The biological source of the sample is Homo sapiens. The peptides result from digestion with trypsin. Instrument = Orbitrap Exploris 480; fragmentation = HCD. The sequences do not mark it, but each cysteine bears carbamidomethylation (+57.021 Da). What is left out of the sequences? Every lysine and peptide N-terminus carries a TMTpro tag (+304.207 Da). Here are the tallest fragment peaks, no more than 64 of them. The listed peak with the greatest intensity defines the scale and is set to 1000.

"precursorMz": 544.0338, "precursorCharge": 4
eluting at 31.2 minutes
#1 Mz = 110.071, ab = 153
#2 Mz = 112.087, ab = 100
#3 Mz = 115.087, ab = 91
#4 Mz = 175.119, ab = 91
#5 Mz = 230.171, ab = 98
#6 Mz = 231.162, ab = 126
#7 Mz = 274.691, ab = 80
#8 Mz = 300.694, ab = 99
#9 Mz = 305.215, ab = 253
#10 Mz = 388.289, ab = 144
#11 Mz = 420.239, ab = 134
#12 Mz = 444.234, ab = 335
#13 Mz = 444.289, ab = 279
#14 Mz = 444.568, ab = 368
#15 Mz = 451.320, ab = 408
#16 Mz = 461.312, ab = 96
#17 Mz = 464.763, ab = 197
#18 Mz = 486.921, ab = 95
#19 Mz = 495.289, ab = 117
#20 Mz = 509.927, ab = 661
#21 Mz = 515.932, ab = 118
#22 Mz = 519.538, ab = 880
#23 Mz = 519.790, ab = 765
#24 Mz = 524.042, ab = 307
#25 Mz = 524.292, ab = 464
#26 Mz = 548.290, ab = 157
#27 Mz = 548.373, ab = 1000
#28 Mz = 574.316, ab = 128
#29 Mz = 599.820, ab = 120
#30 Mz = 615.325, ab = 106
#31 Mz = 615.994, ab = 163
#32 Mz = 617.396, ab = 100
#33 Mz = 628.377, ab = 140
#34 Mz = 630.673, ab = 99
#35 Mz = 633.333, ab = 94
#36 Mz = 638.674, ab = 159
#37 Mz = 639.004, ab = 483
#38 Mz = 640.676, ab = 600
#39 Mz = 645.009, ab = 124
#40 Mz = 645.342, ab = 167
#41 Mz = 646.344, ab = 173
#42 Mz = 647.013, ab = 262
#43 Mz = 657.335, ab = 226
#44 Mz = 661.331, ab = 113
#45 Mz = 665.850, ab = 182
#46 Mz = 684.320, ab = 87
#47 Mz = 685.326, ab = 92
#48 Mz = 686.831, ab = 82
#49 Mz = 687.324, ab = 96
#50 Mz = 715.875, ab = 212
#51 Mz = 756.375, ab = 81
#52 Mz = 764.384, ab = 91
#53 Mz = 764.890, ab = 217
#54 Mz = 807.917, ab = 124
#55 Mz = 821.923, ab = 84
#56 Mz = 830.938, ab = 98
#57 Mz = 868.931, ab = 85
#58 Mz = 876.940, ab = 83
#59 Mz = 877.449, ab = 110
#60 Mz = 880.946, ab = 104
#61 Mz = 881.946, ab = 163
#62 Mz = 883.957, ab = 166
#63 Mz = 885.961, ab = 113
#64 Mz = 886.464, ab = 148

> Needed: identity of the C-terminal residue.
K (lysine).

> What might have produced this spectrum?
RPSPGEMRDQS[Phospho]PK (prob. 99%)

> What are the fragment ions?
immonium R-NH3 = 112.087; b1^2 = 231.162; y2^2 = 274.691; cleaved tag = 305.215; b9^3 = 444.234; b9^3 M+1 = 444.568; y1 = 451.320; b1 = 461.312; b6^2 = 464.763; b10^3 = 486.921; prec-H3PO4^4 = 519.538; prec-H3PO4^4 M+1 = 519.790; y2 = 548.373; y7-H3PO4^2 = 574.316; b8-NH3^2 = 599.820; b3-NH3 = 628.377; b9-NH3^2 = 657.335; b9^2 = 665.850; y10-H3PO4^2 = 715.875; b11-H3PO4^2 = 764.384; y12-H3PO4^2 = 807.917

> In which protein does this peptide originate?
Phostensin (PPP1R18, Q6NYC8), residues 123 to 135.

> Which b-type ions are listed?
b1, b6, b9 and b10.